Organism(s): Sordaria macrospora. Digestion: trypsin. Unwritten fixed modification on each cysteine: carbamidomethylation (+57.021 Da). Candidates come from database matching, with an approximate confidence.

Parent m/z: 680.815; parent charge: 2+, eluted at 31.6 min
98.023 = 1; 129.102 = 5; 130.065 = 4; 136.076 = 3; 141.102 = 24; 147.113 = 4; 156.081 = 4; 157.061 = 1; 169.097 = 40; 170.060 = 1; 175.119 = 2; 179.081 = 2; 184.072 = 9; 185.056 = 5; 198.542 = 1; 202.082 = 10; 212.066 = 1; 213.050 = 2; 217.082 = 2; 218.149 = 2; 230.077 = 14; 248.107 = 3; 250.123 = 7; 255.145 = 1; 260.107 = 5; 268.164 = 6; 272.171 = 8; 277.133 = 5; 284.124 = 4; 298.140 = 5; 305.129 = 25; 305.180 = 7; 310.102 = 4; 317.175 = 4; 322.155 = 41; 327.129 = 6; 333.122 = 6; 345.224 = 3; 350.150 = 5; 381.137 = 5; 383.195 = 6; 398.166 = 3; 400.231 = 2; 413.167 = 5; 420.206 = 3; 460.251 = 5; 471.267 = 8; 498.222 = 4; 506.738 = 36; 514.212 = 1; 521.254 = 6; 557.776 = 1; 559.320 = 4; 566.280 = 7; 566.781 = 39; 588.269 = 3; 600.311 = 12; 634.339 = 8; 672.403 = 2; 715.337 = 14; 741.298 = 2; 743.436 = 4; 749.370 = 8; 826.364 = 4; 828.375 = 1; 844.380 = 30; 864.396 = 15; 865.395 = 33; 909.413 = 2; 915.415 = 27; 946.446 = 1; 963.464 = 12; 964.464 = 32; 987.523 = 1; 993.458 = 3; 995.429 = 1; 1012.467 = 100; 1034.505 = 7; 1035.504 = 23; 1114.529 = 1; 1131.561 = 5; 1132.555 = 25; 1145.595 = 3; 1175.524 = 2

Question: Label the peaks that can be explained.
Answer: 129.102 = y1-H2O, 147.113 = y1, 202.082 = a2, 212.066 = b2-H2O, 213.050 = b2-NH3, 218.149 = y2, 230.077 = b2, 305.180 = y3, 310.102 = b3-NH3, 327.129 = b3, 381.137 = b4-NH3, 398.166 = b4, 420.206 = y4, 521.254 = y5, 557.776 = y11-NH3²⁺, 566.280 = y11²⁺, 634.339 = y6, 749.370 = y7, 864.396 = y8, 946.446 = y9-NH3, 963.464 = y9, 1034.505 = y10, 1114.529 = y11-NH3, 1131.561 = y11

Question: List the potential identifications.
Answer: NDPAVDDLTDSAK
Probability: 0.99
Next best: -
Probable second peptide in the scan: WYPAEDEAQPR [z=2] - 175.119 = y1, 272.171 = y2, 350.150 = b2, 400.231 = y3, 471.267 = y4, 600.311 = y5, 715.337 = y6, 844.380 = y7, 915.415 = y8, 1012.467 = y9